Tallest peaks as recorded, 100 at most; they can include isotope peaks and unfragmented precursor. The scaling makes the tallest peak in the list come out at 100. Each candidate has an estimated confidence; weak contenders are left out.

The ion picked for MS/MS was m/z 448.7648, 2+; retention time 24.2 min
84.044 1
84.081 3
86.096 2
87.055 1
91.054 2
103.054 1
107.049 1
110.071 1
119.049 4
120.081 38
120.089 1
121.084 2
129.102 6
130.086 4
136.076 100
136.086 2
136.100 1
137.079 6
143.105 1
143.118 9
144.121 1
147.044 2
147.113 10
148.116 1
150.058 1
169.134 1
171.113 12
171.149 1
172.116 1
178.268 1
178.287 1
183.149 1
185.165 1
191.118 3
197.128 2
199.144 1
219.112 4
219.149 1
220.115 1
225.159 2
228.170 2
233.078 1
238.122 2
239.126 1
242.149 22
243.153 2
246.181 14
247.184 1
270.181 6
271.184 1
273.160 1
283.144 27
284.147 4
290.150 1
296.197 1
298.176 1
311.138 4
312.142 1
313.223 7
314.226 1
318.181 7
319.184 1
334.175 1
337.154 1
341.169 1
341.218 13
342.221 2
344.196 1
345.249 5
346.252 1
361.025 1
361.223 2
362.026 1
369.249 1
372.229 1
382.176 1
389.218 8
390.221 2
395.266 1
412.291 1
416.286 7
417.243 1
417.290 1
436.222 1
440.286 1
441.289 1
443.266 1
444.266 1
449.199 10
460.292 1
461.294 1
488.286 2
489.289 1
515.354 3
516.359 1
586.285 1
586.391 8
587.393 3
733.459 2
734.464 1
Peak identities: 147.113 = y1; 246.181 = y2; 242.149 = b3; 389.218 = b4; 488.286 = b5; 129.102 = y1-H2O; 130.086 = y1-NH3; 228.170 = y2-H2O; 361.223 = a4; 460.292 = a5; 143.118 = internal-IG-CO; 171.113 = internal-IG; 318.181 = internal-IGF; 84.081 = imm. K-NH3; 86.096 = imm. L/I; 120.081 = imm. F; 136.076 = imm. Y; 121.084 = imm. F isotope; 137.079 = imm. Y isotope; 144.121 = internal-IG-CO isotope; 148.116 = y1 isotope; 172.116 = internal-IG isotope; 243.153 = b3 isotope; 247.184 = y2 isotope; 319.184 = internal-IGF isotope; 390.221 = b4 isotope; 461.294 = a5 isotope; 489.289 = b5 isotope
Candidate sequences: {"AIGFVYVK": "95%"}
Chemical formula: C45H69N9O10
Precursor mass error: -1.9 ppm
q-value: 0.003
Protein: Hemicentin-1 (HMCN1, Q96RW7)
Location: 4339-4346

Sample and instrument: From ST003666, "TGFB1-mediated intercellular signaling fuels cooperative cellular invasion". Biological source: Homo sapiens. The study asks how leader and follower cell subpopulations, isolated from a collectively invading cancer cell population by image-guided selection (SaGA), communicate during cooperative invasion. Conditioned media from the two subpopulations were compared by label-free proteomics to define differences in their secreted proteins. The peptides come from proteins digested with trypsin. Instrument used: Thermo Orbitrap Fusion Lumos Tribrid. Fragmentation used: HCD.